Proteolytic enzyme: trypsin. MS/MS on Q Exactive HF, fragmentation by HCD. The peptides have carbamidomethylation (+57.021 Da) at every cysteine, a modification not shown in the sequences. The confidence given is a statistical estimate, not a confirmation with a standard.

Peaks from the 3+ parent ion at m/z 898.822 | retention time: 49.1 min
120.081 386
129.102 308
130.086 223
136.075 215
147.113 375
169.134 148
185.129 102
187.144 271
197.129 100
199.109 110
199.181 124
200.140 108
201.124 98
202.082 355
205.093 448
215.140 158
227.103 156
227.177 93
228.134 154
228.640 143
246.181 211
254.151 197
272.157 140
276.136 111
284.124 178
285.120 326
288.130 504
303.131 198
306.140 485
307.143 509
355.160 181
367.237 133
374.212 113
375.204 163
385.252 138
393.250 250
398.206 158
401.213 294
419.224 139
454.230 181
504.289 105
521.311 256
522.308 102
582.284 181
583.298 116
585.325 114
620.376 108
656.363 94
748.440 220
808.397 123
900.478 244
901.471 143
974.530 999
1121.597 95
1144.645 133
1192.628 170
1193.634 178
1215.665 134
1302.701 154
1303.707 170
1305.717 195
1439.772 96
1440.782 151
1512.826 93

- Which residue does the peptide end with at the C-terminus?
  K, that is, lysine.

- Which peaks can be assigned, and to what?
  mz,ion
147.113,y1
246.181,y2
393.250,y3
197.129,y3^2
521.311,y4
620.376,y5
748.440,y7
974.530,y9
1144.645,y11
1215.665,y12
1302.701,y13
1439.772,y14
202.082,b2
303.131,b3
129.102,y1-18
130.086,y1-17
504.289,y4-17
285.120,b3-18
398.206,b4-18
583.298,b6-17
900.478,b19-18^2
228.134,internal GAV
284.124,internal PEG
355.160,internal PEGA
375.204,internal VQF
454.230,internal PEGAV
582.284,internal PEGAVQ
120.081,imm. F
1303.707,y13 isotope
1440.782,y14 isotope

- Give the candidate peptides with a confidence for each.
  1. SNTILASILAEAAHSAGIPEGAVQFVK | almost certain, 99%